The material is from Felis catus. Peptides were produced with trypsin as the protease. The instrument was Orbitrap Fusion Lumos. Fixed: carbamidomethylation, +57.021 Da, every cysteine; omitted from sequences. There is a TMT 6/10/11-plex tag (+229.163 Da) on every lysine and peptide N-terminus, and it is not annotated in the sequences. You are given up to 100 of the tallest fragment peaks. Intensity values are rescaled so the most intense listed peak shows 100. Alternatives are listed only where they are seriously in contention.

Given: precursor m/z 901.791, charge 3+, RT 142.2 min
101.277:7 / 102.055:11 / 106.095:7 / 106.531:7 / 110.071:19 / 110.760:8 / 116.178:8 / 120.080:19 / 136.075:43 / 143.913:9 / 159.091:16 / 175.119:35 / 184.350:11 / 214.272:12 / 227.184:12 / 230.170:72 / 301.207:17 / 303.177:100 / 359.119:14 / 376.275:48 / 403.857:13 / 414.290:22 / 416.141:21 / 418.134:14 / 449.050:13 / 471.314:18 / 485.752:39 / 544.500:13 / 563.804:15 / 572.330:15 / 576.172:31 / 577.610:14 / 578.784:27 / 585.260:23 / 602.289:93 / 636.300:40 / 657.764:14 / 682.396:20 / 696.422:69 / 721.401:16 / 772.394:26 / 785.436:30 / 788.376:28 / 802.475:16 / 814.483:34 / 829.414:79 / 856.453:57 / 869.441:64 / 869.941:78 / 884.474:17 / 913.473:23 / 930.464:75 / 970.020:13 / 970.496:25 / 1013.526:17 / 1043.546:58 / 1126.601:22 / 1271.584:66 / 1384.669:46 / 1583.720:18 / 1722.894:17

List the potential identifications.
ALGPQCGGGEDLYILTGAVPSDQR
Confidence: 99%

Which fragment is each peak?
102.055	imm(E)
136.075	imm(Y)
175.119	y1
230.170	cleaved tag
301.207	b1
303.177	y2
359.119	int(GGED)
414.290	b2
471.314	b3
585.260	y5-NH3
602.289	y5
696.422	b5
772.394	y7
829.414	y8
856.453	b6
913.473	b7
930.464	y9
970.496	b8
1043.546	y10
1271.584	b11
1384.669	b12

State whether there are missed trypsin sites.
Zero missed sites.

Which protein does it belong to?
Endonuclease domain containing 1 (ENDOD1, A0ABI7XBC2), residues 185 to 208.